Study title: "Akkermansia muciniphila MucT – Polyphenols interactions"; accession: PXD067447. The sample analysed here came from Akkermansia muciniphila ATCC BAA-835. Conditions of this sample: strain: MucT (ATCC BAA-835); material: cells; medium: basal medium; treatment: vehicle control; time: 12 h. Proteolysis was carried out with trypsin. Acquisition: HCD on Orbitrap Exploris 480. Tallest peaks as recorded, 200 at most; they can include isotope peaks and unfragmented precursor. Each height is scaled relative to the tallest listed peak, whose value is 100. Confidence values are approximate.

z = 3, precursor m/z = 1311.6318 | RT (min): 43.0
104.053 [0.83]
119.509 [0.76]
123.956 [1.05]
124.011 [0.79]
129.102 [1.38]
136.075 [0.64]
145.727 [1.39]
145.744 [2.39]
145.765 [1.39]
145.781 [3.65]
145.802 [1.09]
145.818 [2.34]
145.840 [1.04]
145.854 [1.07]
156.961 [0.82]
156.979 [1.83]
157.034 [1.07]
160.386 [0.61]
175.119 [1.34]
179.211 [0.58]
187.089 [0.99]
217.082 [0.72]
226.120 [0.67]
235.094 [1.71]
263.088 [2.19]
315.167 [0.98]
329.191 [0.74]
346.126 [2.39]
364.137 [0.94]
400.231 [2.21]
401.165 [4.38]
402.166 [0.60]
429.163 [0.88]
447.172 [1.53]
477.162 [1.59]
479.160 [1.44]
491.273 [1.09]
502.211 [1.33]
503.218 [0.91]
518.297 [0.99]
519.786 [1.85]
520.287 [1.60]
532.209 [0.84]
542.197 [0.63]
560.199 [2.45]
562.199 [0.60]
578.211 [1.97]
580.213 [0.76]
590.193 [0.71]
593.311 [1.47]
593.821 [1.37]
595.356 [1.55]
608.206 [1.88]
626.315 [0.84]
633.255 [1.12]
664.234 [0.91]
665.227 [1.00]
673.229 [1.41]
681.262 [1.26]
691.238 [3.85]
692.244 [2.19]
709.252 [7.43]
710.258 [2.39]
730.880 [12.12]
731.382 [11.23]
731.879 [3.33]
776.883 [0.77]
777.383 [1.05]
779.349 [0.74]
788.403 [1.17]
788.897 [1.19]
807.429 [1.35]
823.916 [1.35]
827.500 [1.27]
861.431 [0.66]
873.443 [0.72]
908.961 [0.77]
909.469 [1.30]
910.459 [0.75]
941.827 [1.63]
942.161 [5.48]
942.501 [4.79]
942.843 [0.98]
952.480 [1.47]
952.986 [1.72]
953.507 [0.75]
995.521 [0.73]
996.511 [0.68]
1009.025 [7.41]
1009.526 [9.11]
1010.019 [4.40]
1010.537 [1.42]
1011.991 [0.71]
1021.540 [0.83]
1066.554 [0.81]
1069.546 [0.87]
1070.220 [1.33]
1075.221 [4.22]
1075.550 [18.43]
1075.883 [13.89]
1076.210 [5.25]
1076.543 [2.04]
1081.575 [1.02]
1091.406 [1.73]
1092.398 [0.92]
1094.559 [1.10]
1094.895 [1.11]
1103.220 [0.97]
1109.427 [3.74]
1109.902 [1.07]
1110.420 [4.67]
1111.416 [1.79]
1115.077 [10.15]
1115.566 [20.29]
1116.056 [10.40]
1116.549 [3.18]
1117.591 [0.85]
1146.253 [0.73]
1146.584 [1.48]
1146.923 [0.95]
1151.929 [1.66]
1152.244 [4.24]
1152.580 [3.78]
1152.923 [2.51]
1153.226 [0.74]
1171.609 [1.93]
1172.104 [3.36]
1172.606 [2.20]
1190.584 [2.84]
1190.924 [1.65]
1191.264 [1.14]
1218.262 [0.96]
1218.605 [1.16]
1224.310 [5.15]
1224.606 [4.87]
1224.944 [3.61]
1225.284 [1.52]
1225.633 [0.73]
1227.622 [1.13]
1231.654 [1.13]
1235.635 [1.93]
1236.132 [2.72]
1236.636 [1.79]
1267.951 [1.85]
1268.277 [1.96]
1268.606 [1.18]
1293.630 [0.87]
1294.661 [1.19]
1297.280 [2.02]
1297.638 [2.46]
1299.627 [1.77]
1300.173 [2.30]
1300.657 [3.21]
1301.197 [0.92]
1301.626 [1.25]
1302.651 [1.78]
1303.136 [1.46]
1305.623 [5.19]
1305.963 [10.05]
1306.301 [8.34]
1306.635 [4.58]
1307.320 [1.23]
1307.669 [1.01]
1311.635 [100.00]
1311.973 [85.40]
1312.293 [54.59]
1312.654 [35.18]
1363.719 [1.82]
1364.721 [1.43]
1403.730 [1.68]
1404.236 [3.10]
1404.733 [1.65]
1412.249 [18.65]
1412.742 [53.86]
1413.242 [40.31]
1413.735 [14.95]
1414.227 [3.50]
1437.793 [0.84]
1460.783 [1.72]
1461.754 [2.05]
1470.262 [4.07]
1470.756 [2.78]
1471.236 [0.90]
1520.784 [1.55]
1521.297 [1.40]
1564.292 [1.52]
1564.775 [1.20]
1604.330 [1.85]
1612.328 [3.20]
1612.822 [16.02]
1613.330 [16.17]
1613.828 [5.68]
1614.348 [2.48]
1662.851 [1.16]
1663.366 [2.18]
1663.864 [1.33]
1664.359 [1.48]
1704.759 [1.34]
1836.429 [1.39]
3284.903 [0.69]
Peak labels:
175.119: y1
400.231: y4
491.273: y9++
519.786: y10++
593.311: y11++
1460.783: y13
730.880: y13++
788.403: y14++
823.916: y15++
908.961: y17++
952.480: y18++
1009.025: y19++
1066.554: y20++
1115.077: y21++
1171.609: y22++
1235.635: y23++
1300.173: y24++
1412.742: y26++
1470.262: y27++
1520.784: y28++
1564.292: y29++
1612.822: y30++
1190.584: y33+++
1267.951: y35+++
263.088: b2
364.137: b3
479.160: b4
608.206: b5
709.252: b6
1109.427: b10
1704.759: b15
1021.540: y10-NH3
1403.730: y26-H2O++
1461.754: y27-NH3++
1604.330: y30-NH3++
346.126: b3-H2O
590.193: b5-H2O
691.238: b6-H2O
1091.406: b10-H2O
235.094: a2
580.213: a5
681.262: a6
1305.623: p-H2O+++
1311.635: p+++
217.082: internal TD
226.120: internal GPA
401.165: internal PSTD
447.172: internal TDET
626.315: internal PSTDPK
104.053: imm M
402.166: internal PSTD M+1
520.287: y10++ M+1
692.244: b6-H2O M+1
710.258: b6 M+1
731.382: y13++ M+1
731.879: y13++ M+2
909.469: y17++ M+1
952.986: y18++ M+1
1009.526: y19++ M+1
1010.019: y19++ M+2
1110.420: b10 M+1
1111.416: b10 M+2
1172.104: y22++ M+1
1172.606: y22++ M+2
1190.924: y33+++ M+1
1191.264: y33+++ M+2
1236.132: y23++ M+1
1236.636: y23++ M+2
1268.277: y35+++ M+1
1268.606: y35+++ M+2
1305.963: p-H2O+++ M+1
1306.301: p-H2O+++ M+2
1306.635: p-H2O+++ M+3
1311.973: p+++ M+1
1404.236: y26-H2O++ M+1
1404.733: y26-H2O++ M+2
1413.242: y26++ M+1
1413.735: y26++ M+2
1414.227: y26++ M+3
1470.756: y27++ M+1
1521.297: y28++ M+1
1613.330: y30++ M+1
1613.828: y30++ M+2
Leading candidate: MMTDETPSTDPKQ[Deamidated]QIPDLSGLADFQFGPAWARPGAR
How sure: 65%
Other possibilities: MMTDETPSTDPKQQIPDLSGLADFQFGPAWARPGAR as its M+1 isotope - 25%; MMTDETPSTDPKQQ[Deamidated]IPDLSGLADFQFGPAWARPGAR - 10%
Source protein: Uncharacterized protein (Amuc_1704, B2UMG6)